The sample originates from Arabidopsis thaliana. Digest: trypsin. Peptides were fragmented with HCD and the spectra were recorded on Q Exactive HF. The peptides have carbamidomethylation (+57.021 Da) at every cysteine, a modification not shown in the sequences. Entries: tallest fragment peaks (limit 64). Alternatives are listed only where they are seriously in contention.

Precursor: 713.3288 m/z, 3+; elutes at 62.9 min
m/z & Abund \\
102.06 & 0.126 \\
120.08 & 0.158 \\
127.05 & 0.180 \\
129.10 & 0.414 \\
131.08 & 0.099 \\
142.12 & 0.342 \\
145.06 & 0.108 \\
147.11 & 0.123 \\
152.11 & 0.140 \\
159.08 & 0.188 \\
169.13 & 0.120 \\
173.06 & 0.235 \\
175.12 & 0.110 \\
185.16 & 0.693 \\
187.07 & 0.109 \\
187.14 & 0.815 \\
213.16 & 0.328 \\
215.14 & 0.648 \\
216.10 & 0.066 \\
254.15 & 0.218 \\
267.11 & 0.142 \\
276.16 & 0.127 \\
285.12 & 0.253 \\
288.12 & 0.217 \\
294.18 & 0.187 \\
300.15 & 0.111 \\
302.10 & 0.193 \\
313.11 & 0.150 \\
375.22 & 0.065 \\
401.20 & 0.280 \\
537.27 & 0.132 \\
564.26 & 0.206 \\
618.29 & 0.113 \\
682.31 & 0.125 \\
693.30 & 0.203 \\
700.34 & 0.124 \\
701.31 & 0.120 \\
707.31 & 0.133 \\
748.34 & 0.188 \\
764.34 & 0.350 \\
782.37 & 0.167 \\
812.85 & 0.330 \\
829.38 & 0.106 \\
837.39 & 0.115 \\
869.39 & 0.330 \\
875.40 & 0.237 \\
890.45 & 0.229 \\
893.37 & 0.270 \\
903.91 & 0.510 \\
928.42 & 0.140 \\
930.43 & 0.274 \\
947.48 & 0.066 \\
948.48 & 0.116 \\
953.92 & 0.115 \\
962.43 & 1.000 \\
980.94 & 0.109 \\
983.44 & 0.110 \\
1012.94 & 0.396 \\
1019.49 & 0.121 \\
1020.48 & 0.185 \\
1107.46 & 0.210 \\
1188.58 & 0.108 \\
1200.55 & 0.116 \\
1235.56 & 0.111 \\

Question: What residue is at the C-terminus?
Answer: R (arginine).

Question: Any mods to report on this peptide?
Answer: Modified: yes (oxidation on M15).

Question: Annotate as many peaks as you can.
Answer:
  102.06 imm E
  131.08 internal TG-CO
  159.08 internal TG
  175.12 y1
  187.07 internal GE
  187.14 a2
  215.14 b2
  254.15 b3-H2O
  288.12 internal TGE
  300.15 internal GEI
  401.20 b4
  564.26 y4
  618.29 y10++
  693.30 y5
  700.34 y6-CH4SO
  748.34 y12++
  764.34 y6
  812.85 y13++
  829.38 y7-CH4SO
  837.39 y14-CH4SO++
  869.39 y14++
  893.37 y7
  930.43 y16-CH4SO++
  953.92 y16-NH3++
  962.43 y16++
  980.94 y17-CH4SO++
  1012.94 y17++
  1107.46 y9
  1235.56 y10

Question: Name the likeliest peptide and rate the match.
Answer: LTGEIEEMKDVEAEM(ox)NQR
Confidence in the match: 0.99
Likely co-fragmented peptide: LVSQKFEDPAEGEDTLVEK/3 at m/z 712.02, with y1 147.11, b2 213.16, y2 276.16, y3 375.22, y8 890.45, b8 947.48, y9 1019.49